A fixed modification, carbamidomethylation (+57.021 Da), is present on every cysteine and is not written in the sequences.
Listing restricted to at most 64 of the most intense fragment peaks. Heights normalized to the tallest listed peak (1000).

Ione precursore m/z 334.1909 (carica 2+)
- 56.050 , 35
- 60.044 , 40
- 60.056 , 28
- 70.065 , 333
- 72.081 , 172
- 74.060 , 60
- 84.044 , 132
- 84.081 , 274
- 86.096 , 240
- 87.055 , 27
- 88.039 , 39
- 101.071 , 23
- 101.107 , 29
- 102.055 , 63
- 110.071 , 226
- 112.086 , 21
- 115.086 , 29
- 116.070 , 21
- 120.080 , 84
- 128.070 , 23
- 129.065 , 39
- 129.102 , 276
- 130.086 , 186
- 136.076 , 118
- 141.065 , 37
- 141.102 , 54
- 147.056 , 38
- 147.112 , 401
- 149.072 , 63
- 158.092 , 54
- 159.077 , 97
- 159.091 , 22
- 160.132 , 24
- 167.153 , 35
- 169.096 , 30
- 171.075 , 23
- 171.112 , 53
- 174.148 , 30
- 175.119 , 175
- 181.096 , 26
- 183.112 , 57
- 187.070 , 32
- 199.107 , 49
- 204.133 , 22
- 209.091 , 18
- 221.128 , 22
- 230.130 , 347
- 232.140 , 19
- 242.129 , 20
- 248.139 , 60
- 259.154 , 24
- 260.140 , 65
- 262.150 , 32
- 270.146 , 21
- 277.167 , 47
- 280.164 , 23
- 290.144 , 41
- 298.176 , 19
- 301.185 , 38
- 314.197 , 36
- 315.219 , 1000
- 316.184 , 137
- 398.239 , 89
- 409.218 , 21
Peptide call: APTPPGK - strong, 95%
Chemical formula: C30H50N8O9
Theoretical neutral mass: 666.3701 Da
Precursor mass error: -4.2 ppm
Residues whose order the peaks leave open: A1-P2
Fragment annotation: y1 at 147.112; y2 at 204.133; y3 at 301.185; y4 at 398.239; b2 at 169.096; b3 at 270.146; y1-H2O at 129.102; y1-NH3 at 130.086; a2 at 141.102; Imm-P at 70.065; Imm-T at 74.060; Imm-K-NH3 at 84.081; Imm-K at 101.107

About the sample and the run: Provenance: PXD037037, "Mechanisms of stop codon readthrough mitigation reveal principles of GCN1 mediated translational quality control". The study covers Caenorhabditis elegans and Homo sapiens. Digestion enzyme: trypsin. The spectra come from Q Exactive HF, and fragmentation was by HCD.